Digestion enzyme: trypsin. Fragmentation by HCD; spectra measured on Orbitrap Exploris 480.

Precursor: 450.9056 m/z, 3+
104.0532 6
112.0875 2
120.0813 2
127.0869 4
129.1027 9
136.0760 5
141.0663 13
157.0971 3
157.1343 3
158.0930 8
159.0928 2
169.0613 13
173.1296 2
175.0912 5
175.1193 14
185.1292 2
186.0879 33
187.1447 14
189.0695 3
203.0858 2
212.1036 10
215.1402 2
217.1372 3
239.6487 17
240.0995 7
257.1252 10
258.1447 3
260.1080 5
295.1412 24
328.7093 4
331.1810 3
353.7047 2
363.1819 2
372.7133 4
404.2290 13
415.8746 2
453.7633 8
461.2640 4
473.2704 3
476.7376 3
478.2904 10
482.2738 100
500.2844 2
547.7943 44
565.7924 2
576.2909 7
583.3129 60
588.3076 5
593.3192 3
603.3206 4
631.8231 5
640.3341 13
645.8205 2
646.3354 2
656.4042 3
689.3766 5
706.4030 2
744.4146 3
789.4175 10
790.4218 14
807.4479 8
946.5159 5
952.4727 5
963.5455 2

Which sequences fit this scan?
ANAMGVTLDFRR
Estimated confidence: 0.99

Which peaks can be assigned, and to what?
104.0532 imm M | 112.0875 imm R-NH3 | 120.0813 imm F | 129.1027 internal GV-CO | 157.0971 internal GV | 158.0930 a2 | 169.0613 b2-NH3 | 175.0912 internal AM-CO | 175.1193 y1 | 186.0879 b2 | 187.1447 internal TL-CO | 189.0695 internal MG | 203.0858 internal AM | 215.1402 internal TL | 239.6487 y3^2+ | 240.0995 b3-NH3 | 257.1252 b3 | 258.1447 internal GVT | 260.1080 internal AMG | 353.7047 y5^2+ | 404.2290 y6^2+ | 453.7633 y7^2+ | 461.2640 y3-NH3 | 473.2704 y8-H2O^2+ | 478.2904 y3 | 482.2738 y8^2+ | 547.7943 y9^2+ | 576.2909 y4-NH3 | 583.3129 y10^2+ | 593.3192 y4 | 631.8231 y11-NH3^2+ | 640.3341 y11^2+ | 689.3766 y5-NH3 | 706.4030 y5 | 790.4218 y6-NH3 | 807.4479 y6 | 946.5159 y8-NH3 | 963.5455 y8

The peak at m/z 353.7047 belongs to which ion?
The ion y5^2+ accounts for m/z 353.7047: the last 5 residues (LDFRR), charge 2+.

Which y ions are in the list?
y1, y3, y4, y5, y6, y7, y8, y9, y10 and y11.

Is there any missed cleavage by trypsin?
1, namely after R11.